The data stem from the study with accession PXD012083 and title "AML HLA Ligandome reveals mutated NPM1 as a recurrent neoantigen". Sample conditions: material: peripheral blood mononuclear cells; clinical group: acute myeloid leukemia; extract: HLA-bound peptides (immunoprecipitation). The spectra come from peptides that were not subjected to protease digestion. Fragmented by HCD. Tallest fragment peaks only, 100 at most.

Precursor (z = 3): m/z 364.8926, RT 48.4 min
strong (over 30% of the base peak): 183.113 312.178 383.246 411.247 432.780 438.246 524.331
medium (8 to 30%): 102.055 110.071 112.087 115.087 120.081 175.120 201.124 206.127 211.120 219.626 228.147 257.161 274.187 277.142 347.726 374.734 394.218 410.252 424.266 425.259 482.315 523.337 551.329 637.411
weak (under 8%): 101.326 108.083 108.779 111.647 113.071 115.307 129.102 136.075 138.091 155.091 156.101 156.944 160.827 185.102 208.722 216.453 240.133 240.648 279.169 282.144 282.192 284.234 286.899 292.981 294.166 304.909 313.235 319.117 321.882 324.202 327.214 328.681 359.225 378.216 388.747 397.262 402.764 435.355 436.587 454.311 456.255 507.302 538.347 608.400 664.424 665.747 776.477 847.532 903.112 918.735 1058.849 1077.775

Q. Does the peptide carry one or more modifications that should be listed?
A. No modifications to list.

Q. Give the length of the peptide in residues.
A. 9 residues long.

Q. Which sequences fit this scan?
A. EVARILHRV (prob. 99%)

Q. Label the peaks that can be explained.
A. 432.780 y7++, 438.246 b4-H2O, 411.247 y3, 524.331 y4, 482.315 y8++, 110.071 imm. H, 102.055 a1, 201.124 a2, 274.187 y2, 219.626 b4-H2O++, 424.266 y7-NH3++, 112.087 imm. R-NH3, 394.218 y3-NH3, 637.411 y5, 551.329 b5-H2O, 228.147 internal-AR, 206.127 y3++, 257.161 y2-NH3, 294.166 internal-HR, 397.262 y6++, 388.747 y6-NH3++, 327.214 internal-VAR, 507.302 y4-NH3, 282.144 b3-H2O, 454.311 internal-ARIL, 456.255 b4, 847.532 y7-NH3

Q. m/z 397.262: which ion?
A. The peak at m/z 397.262 is y6++: the last 6 residues (RILHRV), charge 2+.